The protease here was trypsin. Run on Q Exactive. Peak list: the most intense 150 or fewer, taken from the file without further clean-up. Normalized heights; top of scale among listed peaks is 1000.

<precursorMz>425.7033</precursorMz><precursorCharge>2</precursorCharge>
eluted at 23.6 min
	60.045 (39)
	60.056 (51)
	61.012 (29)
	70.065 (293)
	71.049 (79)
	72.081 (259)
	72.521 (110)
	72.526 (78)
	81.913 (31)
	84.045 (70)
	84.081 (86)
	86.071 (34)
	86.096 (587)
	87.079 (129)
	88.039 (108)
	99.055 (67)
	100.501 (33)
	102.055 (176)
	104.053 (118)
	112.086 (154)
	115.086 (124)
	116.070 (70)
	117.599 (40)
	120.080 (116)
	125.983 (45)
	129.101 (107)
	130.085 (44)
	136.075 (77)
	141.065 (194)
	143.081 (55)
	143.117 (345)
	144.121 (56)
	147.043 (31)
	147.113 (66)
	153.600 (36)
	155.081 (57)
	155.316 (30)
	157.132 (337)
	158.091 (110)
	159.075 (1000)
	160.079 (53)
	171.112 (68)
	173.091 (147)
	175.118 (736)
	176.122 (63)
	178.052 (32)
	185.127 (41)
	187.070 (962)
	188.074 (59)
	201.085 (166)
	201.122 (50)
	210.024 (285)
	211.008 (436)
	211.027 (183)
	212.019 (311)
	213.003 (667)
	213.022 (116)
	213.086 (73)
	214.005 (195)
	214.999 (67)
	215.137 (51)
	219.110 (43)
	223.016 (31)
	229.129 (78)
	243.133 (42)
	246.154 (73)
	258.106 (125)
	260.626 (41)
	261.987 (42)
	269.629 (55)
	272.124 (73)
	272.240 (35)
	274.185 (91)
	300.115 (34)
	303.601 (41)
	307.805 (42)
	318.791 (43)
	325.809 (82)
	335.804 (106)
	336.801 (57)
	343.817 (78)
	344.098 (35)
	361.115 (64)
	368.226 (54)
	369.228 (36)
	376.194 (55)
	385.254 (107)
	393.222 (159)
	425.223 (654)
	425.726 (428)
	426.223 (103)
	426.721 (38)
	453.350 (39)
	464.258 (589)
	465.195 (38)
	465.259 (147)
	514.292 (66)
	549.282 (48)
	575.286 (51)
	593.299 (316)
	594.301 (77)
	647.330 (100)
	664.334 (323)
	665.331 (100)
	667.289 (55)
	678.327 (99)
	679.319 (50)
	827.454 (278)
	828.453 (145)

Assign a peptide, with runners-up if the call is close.
DAAEAFAR (confidence 0.99)

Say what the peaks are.
84.05 (imm. E-18) | 88.04 (a1) | 102.06 (imm. E) | 112.09 (imm. R-17) | 120.08 (imm. F) | 158.09 (y1-17) | 159.08 (a2) | 160.08 (a2 isotope) | 175.12 (y1) | 176.12 (y1 isotope) | 187.07 (b2) | 188.07 (b2 isotope) | 229.13 (y2-17) | 246.15 (y2) | 258.11 (b3) | 272.12 (internal AAE) | 376.19 (y3-17) | 393.22 (y3) | 464.26 (y4) | 465.26 (y4 isotope) | 575.29 (y5-18) | 593.30 (y5) | 594.30 (y5 isotope) | 664.33 (y6)